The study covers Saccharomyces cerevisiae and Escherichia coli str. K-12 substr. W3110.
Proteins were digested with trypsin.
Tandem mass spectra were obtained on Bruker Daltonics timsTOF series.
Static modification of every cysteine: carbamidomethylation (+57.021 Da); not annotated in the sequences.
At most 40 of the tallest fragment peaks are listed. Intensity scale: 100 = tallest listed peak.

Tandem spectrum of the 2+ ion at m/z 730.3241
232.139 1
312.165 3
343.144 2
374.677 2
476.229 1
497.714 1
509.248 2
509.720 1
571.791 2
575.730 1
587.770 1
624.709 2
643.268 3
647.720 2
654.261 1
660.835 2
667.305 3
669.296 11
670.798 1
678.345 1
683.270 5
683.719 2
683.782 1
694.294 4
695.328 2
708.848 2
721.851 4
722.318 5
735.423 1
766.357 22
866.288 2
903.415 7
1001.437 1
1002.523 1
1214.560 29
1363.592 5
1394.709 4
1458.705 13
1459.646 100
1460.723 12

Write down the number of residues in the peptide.
It contains 14 residues.

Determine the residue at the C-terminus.
Arginine (R).

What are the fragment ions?
1459.65 parent
1214.56 y12
766.36 y8
669.30 y7
903.42 y9
694.29 b6
643.27 b13++
343.14 b3
374.68 y8-H2O++
509.72 y10++
232.14 y2

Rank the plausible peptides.
- MNPVDHPHGGGEGR (prob. 0.99)

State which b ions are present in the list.
b3, b6 and b13.

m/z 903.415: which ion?
m/z 903.415 corresponds to y9, i.e. the last 9 residues (HPHGGGEGR), charge 1+.

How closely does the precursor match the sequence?
The computed m/z is 730.3284; the error is therefore -5.9 ppm.